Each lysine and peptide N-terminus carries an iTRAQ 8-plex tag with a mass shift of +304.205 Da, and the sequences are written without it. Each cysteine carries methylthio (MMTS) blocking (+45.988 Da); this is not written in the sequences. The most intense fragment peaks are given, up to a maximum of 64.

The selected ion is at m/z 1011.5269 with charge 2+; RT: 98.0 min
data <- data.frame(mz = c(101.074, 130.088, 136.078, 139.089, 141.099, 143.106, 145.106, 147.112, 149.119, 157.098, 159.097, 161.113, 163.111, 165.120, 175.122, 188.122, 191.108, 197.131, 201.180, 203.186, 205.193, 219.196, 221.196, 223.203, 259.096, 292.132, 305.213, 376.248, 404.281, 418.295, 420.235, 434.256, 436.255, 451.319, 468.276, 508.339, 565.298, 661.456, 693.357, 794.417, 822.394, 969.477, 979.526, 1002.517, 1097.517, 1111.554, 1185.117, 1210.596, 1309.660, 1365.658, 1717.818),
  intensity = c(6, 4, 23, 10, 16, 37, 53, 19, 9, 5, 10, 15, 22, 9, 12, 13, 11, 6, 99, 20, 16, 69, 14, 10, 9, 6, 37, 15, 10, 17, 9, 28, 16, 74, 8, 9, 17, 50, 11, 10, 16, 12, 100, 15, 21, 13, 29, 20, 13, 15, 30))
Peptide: MEQEFQLVM[+15.9949]DK 99%
Monoisotopic mass: 2021.0423 Da | Backbone bonds with an ion: 9 of 10 | Observed mass: 2021.039 Da
Assignments:
305.213,cleaved tag
436.255,b1
451.319,y1
565.298,b2
693.357,b3
822.394,b4
969.477,b5
979.526,precursor-64^2+
1002.517,precursor-18^2+
1097.517,b6
1210.596,b7
1309.660,b8

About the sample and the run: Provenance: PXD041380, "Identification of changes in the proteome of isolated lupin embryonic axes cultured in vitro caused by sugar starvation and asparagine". The study's record names Lupinus albus and Lupinus mutabilis. Conditions of this sample: material: embryonic axes; time: 96 h in vitro culture; medium: Heller medium. Digested with trypsin. Instrument | Q Exactive.